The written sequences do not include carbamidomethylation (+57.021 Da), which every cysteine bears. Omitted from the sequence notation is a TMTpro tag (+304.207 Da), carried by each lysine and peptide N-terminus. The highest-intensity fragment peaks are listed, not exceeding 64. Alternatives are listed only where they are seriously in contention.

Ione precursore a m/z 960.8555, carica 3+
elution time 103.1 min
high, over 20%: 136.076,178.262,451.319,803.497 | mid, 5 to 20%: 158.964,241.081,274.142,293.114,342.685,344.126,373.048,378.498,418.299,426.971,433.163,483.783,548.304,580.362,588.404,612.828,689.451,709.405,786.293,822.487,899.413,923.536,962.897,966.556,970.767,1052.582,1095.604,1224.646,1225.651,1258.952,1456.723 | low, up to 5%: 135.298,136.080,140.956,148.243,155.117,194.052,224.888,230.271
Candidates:
1. IGITNYEEYSLIQETIEEK	99%
Modified residues: only the fixed ones
Elemental formula: C117[13C]14H208N24[15N]4O43
Calculated monoisotopic mass: 2879.5301 Da
Precursor error: +5.0 ppm
Explained intensity: 50%
Cleavages seen: 13 of 18
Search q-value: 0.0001
Source protein: Talin-2 (Tln2, Q71LX4)
Protein's organism: Mus musculus
Measured neutral mass: 2879.545 Da
Stretches of unproven order: G2-I3, Y9-Q13
Fragment ions:
immonium Y 136.076
internal YE 293.114
b1 418.299
y1 451.319
y2 580.362
b3 588.404
b4 689.451
y3 709.405
b5 803.497
y4 822.487
y5 923.536
b6 966.556
y6 1052.582
b7 1095.604
b8 1224.646
b8+i 1225.651
b10-H2O 1456.723

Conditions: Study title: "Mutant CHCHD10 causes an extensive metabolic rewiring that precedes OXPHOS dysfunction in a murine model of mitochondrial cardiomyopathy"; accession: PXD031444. The sample is from Mus musculus. Conditions of this sample: material: heart. The protease here was trypsin. Spectra were acquired by HCD fragmentation; the instrument was Orbitrap Fusion Lumos.